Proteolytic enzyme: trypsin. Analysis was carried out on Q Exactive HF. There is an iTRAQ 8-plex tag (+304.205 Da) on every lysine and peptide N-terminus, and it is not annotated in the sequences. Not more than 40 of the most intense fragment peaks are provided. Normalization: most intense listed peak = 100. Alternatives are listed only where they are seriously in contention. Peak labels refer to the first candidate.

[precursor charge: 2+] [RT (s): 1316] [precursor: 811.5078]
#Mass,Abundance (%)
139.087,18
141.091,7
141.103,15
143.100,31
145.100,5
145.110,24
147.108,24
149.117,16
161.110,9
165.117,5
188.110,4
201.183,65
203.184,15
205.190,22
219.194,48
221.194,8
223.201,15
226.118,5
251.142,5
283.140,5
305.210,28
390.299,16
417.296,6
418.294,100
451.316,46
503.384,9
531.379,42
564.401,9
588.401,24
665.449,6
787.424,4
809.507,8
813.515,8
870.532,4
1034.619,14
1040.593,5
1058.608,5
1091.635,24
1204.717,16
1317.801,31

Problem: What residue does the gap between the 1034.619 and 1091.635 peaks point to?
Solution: Gap: 57.016 | Match: glycine (G) | Residue mass: 57.021

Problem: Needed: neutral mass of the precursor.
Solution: A neutral mass of 1621.001 Da follows from (m/z − 1.00728) × 2.

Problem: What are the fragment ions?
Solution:
y1	451.316
y2	564.401
y3	665.449
y5	809.507
y7	1034.619
y8	1091.635
y9	1204.717
b1	418.294
b2	531.379
b3	588.401
b5	813.515
b6	870.532
b8	1058.608
b8-H2O	1040.593
a1	390.299
a2	503.384
internal PQ	226.118
internal GPQ	283.140
intact tag	305.210

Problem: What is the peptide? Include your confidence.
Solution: LLGPQGSTIK
Confidence in the match: high, 99%

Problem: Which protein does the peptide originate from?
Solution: KH domain-containing, RNA-binding, signal transduction-associated protein 1 (A0A3Q1GA28), residues 105 to 114.

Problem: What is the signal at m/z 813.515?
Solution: That's b5 at m/z 813.515, in other words the first 5 residues (LLGPQ), charge 1+.

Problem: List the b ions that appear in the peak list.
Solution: b1, b2, b3, b5, b6 and b8.